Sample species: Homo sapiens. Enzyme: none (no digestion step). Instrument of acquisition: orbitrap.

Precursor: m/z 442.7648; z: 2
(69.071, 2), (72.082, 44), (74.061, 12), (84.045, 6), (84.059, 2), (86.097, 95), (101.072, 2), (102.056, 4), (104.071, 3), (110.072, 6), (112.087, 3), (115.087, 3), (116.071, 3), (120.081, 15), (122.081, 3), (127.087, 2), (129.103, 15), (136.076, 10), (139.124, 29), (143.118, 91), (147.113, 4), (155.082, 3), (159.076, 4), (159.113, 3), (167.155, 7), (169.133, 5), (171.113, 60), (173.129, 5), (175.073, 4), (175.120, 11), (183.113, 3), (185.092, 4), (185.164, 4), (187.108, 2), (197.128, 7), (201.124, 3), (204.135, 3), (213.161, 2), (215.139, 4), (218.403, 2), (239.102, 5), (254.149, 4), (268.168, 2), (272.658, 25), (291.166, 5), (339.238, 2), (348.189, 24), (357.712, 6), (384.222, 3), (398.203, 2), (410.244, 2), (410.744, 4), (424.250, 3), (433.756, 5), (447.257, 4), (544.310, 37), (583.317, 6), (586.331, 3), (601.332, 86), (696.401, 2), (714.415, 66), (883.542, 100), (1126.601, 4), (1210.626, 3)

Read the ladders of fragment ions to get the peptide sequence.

Precursor record: m/z 442.7648 | charge 2+ | neutral mass 883.515 Da.

y ladder from the C-terminus, baseline water + proton = 19.018:
y1 147.113: +128.095 = K
y2 204.135: +57.022 = G
y3 291.166: +87.031 = S
y4 348.189: +57.023 = G
y5 447.257: +99.068 = V
y6 544.310: +97.053 = P
y7 601.332: +57.022 = G
y8 714.415: +113.083 = L/I
Difference between MH+ and the last y ion: 170.11 = a gap (could be A + V, or G + L/I, in either order)

Putting the steps together: <gap 170.11>LGPVGSGK. This is not a full sequence. Each L may be isoleucine.

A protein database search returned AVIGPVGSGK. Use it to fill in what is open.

170.11 Da is AV, whose residues add up to 170.106.
The peptide's calculated mass is 883.513 Da.

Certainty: 99%
Interpreted peaks:
y1	147.113
y2	204.135
y3	291.166
y4	348.189
y5	447.257
y6	544.310
y6^2	272.658
y7	601.332
y8	714.415
y8^2	357.712
b2	171.113
y1-H2O	129.103
y2-NH3	187.108
y7-H2O	583.317
y8-H2O	696.401
a2	143.118
precursor-H2O^2	433.756
internal GP-CO	127.087
internal GP	155.082
internal PV-CO	169.133
internal VI-CO	185.164
internal PV	197.128
internal VI	213.161
internal GPV	254.149
internal IGP	268.168
internal PVGSG	398.203
imm V	72.082
imm L/I	86.097